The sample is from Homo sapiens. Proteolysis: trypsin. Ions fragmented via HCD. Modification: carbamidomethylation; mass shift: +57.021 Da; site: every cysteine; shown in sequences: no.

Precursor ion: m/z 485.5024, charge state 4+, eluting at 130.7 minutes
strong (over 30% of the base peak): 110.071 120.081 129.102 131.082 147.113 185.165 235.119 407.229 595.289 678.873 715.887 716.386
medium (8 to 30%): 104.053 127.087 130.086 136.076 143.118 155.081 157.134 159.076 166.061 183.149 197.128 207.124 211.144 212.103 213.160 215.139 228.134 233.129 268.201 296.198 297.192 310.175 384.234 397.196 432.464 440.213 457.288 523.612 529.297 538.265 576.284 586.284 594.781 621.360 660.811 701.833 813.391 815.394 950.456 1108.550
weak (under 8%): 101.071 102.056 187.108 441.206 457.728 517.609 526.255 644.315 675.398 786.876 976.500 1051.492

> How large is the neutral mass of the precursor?
Subtract 1.00728 from the m/z and multiply the result by 4: 1937.980 Da.

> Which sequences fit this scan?
VIPGGIDVHTHFQMPYK (confidence 99%)

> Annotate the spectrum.
101.071 is immonium Q | 104.053 is immonium M | 110.071 is immonium H | 120.081 is immonium F | 127.087 is internal PG-CO | 129.102 is y1-H2O | 130.086 is y1-NH3 | 136.076 is immonium Y | 147.113 is y1 | 155.081 is internal PG | 183.149 is internal IP-CO | 185.165 is a2 | 211.144 is internal IP | 212.103 is internal PGG | 213.160 is b2 | 228.134 is internal GGI | 310.175 is y2 | 407.229 is y3 | 432.464 is y15++++ | 440.213 is internal PGGID | 526.255 is y8++ | 538.265 is y4 | 576.284 is y15+++ | 594.781 is y9++ | 644.315 is y10++ | 701.833 is y11++ | 786.876 is y13++ | 813.391 is y6 | 815.394 is y14++ | 950.456 is y7 | 1051.492 is y8